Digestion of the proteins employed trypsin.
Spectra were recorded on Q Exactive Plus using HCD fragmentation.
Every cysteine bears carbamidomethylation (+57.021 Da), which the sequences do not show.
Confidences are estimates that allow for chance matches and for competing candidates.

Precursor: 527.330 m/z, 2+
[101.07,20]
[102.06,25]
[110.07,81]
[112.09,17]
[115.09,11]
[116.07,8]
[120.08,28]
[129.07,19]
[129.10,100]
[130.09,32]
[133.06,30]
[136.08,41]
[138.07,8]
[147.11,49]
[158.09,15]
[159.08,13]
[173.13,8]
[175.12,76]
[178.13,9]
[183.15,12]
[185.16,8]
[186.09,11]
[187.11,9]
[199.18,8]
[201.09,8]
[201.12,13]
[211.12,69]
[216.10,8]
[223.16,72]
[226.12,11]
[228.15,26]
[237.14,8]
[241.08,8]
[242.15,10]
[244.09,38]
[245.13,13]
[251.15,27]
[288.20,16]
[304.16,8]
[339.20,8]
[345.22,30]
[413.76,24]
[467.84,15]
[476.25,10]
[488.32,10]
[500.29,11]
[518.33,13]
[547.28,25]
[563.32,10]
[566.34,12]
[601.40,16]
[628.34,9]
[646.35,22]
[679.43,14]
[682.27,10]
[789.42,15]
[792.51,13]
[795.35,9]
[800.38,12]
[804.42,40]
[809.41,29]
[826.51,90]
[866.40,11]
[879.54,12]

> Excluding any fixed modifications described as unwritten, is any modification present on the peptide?
Negative.

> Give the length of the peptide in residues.
Residue count: 9.

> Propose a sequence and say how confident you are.
ARPQLILSR
How sure: 0.99

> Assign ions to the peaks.
175.12	y1 +R
488.32	y4 +ILS
601.40	y5 +L
826.51	y7 +PQ
413.76	y7^2+
228.15	b2 +AR
566.34	b5 +PQL
679.43	b6 +I
792.51	b7 +L
879.54	b8 +S
158.09	y1-17
245.13	y2-17
211.12	b2-17
518.33	prec-18^2+
339.20	internal PQL
101.07	immonium Q
112.09	immonium R-17

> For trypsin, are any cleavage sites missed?
No missed sites.

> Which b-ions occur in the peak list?
b2, b5, b6, b7 and b8.

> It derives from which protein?
Polynucleotide 5'-hydroxyl-kinase NOL9 (NOL9, Q5SY16), residues 23 to 31.

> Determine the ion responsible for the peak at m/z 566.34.
For m/z 566.34, the assignment is b5: the first 5 residues (ARPQL), charge 1+.